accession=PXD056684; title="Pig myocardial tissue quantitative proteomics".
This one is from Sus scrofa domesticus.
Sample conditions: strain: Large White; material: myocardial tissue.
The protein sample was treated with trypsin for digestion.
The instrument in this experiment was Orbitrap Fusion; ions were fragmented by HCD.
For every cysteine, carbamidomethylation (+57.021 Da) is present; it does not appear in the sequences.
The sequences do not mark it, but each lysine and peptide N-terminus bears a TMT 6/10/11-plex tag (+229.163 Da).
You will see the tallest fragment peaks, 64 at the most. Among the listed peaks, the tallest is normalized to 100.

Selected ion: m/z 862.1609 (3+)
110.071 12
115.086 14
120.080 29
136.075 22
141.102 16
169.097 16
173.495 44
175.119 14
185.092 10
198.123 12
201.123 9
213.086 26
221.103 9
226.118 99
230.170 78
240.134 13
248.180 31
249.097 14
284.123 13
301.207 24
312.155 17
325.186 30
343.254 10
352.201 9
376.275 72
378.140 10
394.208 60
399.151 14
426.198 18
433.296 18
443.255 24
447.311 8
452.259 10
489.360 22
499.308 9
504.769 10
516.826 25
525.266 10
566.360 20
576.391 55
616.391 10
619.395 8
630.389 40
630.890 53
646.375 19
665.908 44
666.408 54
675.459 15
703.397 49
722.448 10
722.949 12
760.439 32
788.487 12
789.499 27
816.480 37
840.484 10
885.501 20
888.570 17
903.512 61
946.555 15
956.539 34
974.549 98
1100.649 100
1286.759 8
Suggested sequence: APTFGISAPQVSVPDVNVSLK, probability 99%
Modifications: only the fixed ones
Calculated monoisotopic mass: 2583.4678 Da
Error: -2.7 ppm
Matched intensity: 50%
Bonds covered: 15 of 20
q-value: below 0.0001
Stretches of unproven order: P2-T3, P9-V11, S12-V13, P14-D15
Annotated peaks:
- 376.275: y1
- 489.360: y2
- 576.391: y3
- 675.459: y4
- 789.499: y5
- 888.570: y6
- 1100.649: y8
- 1286.759: y10
- 301.207: b1
- 499.308: b3
- 646.375: b4
- 703.397: b5
- 816.480: b6
- 903.512: b7
- 974.549: b8
- 885.501: b7-H2O
- 956.539: b8-H2O
- 788.487: a6
- 946.555: a8
- 312.155: internal VPD
- 325.186: internal PQV
- 426.198: internal PDVN
- 525.266: internal PDVNV
- 120.080: imm F
- 230.170: whole tag